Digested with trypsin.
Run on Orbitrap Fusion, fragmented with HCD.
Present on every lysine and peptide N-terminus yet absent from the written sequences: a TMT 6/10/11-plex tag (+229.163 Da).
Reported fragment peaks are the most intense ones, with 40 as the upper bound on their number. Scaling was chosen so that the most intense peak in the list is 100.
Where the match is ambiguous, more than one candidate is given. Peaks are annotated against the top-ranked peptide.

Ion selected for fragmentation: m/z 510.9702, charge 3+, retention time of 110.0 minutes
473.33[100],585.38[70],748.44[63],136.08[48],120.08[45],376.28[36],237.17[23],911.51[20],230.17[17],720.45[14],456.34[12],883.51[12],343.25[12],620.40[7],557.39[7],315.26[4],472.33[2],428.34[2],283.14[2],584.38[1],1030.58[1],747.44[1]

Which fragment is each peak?
y1 (376.28), y2 (473.33), y2(2+) (237.17), y3 (620.40), b1 (343.25), b2 (456.34), b3 (585.38), b4 (748.44), b5 (911.51), a1 (315.26), a2 (428.34), a3 (557.39), a4 (720.45), a5 (883.51), immonium F (120.08), immonium Y (136.08), intact tag (230.17)

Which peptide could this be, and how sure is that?
LLEYYFPK
Estimated confidence: 99%

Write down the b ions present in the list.
b1, b2, b3, b4 and b5.